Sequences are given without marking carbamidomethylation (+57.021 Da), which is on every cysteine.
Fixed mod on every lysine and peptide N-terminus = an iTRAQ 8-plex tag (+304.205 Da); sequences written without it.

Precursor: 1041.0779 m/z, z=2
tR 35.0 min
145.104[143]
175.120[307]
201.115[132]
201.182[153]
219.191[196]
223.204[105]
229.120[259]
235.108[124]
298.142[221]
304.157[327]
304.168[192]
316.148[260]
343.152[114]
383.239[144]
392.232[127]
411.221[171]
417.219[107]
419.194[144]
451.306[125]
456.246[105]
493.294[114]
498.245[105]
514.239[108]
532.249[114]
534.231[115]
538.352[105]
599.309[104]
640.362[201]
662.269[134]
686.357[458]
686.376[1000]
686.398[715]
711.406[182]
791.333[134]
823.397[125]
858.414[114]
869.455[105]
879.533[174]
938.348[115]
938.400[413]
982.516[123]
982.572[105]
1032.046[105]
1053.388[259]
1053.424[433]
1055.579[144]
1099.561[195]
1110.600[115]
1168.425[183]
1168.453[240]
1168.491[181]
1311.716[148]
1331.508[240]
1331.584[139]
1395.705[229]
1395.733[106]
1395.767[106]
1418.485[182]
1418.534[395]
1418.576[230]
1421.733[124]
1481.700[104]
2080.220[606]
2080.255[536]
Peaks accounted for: 175.120 y1 | 686.376 y6 | 858.414 y8 | 1099.561 y10 | 493.294 b2 | 640.362 b3 | 711.406 b4 | 869.455 b6 | 1110.600 b8 | 1395.733 b11 | 1032.046 precursor-H2O 2+
Proposed sequence: STFASAIQIGDPVSIDR [firm, 99%]
Modified residues: only the fixed ones
Molecular formula: C84[13C]7H149N24[15N]O30
Explained intensity: 19%
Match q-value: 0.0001
Precursor neutral mass: 2080.141 Da
Order not shown by the fragments: S1-T2, S5-A6, G10-D11, P12-D16

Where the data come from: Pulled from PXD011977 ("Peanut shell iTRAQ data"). In terms of species, the sample is from Arachis hypogaea. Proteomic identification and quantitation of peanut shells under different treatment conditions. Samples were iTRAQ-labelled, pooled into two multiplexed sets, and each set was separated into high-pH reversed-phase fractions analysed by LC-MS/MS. The sample: run type: fraction series; material: shell; extract: high-pH reversed-phase peptide fraction; itraq channels: mixed treatment conditions. Digestion protease: trypsin. Instrument | TripleTOF 5600.